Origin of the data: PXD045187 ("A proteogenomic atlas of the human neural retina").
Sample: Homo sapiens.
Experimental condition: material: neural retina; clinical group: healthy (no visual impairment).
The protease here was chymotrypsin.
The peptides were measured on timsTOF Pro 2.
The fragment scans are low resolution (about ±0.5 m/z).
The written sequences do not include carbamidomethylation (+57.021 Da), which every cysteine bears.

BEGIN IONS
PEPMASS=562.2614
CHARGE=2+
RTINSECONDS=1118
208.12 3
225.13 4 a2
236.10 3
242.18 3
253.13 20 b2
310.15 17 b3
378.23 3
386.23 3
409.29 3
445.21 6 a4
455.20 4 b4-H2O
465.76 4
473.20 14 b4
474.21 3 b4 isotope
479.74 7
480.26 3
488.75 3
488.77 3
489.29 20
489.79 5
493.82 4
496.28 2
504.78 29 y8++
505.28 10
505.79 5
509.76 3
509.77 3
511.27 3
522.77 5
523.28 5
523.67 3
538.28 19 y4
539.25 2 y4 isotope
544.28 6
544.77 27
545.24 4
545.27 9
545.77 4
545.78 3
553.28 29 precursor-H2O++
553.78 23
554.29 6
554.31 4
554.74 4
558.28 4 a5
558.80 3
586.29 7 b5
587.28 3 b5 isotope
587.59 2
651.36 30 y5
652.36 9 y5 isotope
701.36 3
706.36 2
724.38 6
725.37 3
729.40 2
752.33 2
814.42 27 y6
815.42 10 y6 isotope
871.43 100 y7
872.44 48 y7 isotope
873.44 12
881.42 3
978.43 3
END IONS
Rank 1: DHGYISREF
Match probability: 99%
Molecular formula: C50H70N14O16
Theoretical neutral mass: 1122.5094 Da
Error: -1.0 ppm
Backbone bonds with an ion: 5 of 8
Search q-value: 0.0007
Protein match: Alpha-crystallin A chain (CRYAA, P02489)
Protein's organism: Homo sapiens
Residues the ladder does not order: S6-F9